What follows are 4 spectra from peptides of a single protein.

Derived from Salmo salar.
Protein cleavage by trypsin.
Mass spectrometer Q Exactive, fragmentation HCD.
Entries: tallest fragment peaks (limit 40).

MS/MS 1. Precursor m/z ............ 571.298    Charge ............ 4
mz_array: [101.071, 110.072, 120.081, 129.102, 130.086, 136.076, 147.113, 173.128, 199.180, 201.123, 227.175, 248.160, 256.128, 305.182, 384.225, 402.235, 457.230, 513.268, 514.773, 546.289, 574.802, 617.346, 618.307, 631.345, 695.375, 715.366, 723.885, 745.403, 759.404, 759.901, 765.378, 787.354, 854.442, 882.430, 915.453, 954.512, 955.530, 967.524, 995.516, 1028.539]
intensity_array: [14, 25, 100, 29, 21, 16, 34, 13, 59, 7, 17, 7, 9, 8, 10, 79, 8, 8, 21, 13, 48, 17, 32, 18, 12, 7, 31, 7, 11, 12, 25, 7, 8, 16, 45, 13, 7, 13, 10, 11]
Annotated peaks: 120.081 is Imm-F | 402.235 is y4 | 574.802 is b10++ | 147.113 is y1 | 618.307 is y6 | 723.885 is b13++ | 129.102 is y1-H2O | 110.072 is Imm-H | 765.378 is y7 | 130.086 is y1-NH3 | 631.345 is b11++ | 101.071 is Imm-Q | 546.289 is b9++ | 173.128 is internal SL-CO | 954.512 is b8 | 759.901 is b14++ M+1 | 695.375 is b12++ | 759.404 is b14++ | 384.225 is y4-H2O | 256.128 is internal PGT | 513.268 is y5-H2O | 305.182 is y3 | 457.230 is b3 | 201.123 is internal SL | 248.160 is y2 | 715.366 is b13-NH3++
Proposed peptide: WRNPSLSIHGIQGAFSEPGTK
Assignment confidence: confident
Next best: none close

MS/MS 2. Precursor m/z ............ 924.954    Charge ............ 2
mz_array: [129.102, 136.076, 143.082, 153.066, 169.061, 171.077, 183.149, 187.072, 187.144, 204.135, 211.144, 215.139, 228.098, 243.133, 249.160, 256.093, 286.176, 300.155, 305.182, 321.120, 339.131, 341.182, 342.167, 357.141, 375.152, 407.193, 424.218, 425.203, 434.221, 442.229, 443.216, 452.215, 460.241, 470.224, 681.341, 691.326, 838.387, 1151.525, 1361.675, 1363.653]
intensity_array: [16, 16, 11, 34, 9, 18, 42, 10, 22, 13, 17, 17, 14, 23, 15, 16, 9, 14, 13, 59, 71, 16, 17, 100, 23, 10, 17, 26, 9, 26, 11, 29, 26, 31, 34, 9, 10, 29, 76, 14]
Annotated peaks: 357.141 is b4-H2O | 1361.675 is y12 | 681.341 is y12++ | 470.224 is b5-H2O | 1151.525 is y10 | 375.152 is b4 | 129.102 is y1-H2O | 256.093 is b3-H2O | 305.182 is y3 | 204.135 is y2 | 838.387 is y7 | 187.072 is b2 | 169.061 is b2-H2O | 434.221 is y4 | 691.326 is y6
Proposed peptide: EGSTIPIAQNFQEETGK
Assignment confidence: confident
Next best: none close

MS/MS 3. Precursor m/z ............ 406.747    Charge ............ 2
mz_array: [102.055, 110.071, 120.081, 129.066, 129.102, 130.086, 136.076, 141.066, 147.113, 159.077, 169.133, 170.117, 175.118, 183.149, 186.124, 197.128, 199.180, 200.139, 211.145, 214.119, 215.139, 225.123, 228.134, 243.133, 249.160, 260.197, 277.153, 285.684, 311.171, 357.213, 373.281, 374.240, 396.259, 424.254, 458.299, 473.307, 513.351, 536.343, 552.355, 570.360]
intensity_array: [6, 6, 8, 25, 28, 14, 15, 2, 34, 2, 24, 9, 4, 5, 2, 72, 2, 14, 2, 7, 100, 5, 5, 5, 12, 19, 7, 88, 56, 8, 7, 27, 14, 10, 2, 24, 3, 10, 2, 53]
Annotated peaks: 215.139 is a2 | 285.684 is y5++ | 197.128 is internal PV | 311.171 is internal PVN | 570.360 is y5 | 147.113 is y1 | 129.102 is y1-H2O | 374.240 is y3 | 169.133 is internal PV-CO | 473.307 is y4 | 260.197 is y2 | 130.086 is y1-NH3 | 200.139 is internal NI-CO | 424.254 is internal IPVN | 357.213 is y3-NH3 | 214.119 is internal VN | 102.055 is a1 | 183.149 is internal IP-CO | 243.133 is b2 | 225.123 is b2-H2O | 228.134 is internal NI | 211.145 is internal IP | 186.124 is internal VN-CO
Proposed peptide: EIPVNIK
Assignment confidence: confident
Next best: none close

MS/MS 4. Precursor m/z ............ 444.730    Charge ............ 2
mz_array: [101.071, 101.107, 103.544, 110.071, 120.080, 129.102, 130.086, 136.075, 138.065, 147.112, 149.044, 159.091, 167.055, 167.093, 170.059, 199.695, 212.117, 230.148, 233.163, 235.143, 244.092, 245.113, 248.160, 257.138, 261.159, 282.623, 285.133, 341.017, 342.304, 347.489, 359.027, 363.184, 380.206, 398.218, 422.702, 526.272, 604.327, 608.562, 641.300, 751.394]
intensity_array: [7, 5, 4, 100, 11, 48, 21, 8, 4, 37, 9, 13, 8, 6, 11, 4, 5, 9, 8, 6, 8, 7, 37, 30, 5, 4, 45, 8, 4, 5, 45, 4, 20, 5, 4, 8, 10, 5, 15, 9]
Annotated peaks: 110.071 is Imm-H | 129.102 is y1-H2O | 285.133 is b2 | 147.112 is y1 | 248.160 is y2 | 257.138 is a2 | 130.086 is y1-NH3 | 380.206 is b3-H2O | 641.300 is b5 | 120.080 is Imm-F | 604.327 is y5 | 230.148 is y2-H2O | 751.394 is y6 | 244.092 is internal QD | 526.272 is b4 | 233.163 is internal FL-CO | 101.071 is Imm-Q | 398.218 is b3 | 101.107 is Imm-K | 261.159 is internal FL | 363.184 is y3
Proposed peptide: HFLQDTK
Assignment confidence: confident
Next best: none close

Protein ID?
Beta-Ala-His dipeptidase (CNDP1, B5X118).

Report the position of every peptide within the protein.
EIPVNIK (151-157), HFLQDTK (292-298), WRNPSLSIHGIQGAFSEPGTK (306-326), EGSTIPIAQNFQEETGK (411-427).

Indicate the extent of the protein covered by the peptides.
In residues: 52 of 471, or 11%.